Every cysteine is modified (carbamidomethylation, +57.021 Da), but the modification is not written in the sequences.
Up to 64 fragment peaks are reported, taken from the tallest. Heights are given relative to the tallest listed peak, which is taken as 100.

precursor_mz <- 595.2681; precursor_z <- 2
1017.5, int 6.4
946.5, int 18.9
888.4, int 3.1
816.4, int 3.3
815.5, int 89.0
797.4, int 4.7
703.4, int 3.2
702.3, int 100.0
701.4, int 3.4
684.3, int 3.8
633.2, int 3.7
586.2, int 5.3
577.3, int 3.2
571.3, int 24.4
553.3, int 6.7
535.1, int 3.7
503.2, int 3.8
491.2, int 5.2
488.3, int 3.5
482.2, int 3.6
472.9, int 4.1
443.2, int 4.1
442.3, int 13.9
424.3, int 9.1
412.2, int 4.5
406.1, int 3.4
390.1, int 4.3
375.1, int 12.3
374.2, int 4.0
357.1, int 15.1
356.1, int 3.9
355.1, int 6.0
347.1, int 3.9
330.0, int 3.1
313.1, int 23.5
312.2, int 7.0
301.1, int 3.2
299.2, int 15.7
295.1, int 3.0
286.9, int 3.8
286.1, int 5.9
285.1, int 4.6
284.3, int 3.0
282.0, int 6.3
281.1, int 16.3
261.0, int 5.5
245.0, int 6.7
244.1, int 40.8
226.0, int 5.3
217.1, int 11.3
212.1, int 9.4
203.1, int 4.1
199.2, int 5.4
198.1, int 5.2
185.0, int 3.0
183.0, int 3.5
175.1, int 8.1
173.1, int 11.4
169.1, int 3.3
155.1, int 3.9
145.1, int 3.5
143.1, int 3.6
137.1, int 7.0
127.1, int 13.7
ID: GDAMIMEETGK(+8.01) (99%)
Calculated monoisotopic mass: 1188.5246 Da
Precursor error: -2.5 ppm
Source protein: Proliferation-associated protein 2G4 (PA2G4, Q9UQ80)
Location: 52-62
Matched peaks:
| m/z | ion |
|---|---|
| 137.1 | y1-H2O |
| 145.1 | a2 |
| 173.1 | b2 |
| 212.1 | y2 |
| 226.0 | b3-H2O |
| 244.1 | b3 |
| 286.1 | y5 2+ |
| 313.1 | y3 |
| 347.1 | a4 |
| 357.1 | b4-H2O |
| 375.1 | b4 |
| 424.3 | y4-H2O |
| 442.3 | y4 |
| 443.2 | y4 M+1 |
| 488.3 | b5 |
| 553.3 | y5-H2O |
| 571.3 | y5 |
| 684.3 | y6-H2O |
| 702.3 | y6 |
| 703.4 | y6 M+1 |
| 797.4 | y7-H2O |
| 815.5 | y7 |
| 816.4 | y7 M+1 |
| 946.5 | y8 |
| 1017.5 | y9 |

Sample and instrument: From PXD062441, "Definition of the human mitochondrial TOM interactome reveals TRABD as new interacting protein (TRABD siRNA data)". Sample origin: Homo sapiens. The sample: strain: HEK293 Flp-In T-REx; material: whole cell lysate; medium: SILAC DMEM high glucose with 10% dialyzed FBS; time: 72 h after siRNA transfection; silac mix: TRABD siRNA versus non-targeting siRNA. Peptides were generated by digestion with trypsin. For these measurements the instrument was Orbitrap Ascend and fragmentation was done by HCD. Fragments were measured at unit resolution, so match them within 0.5 m/z.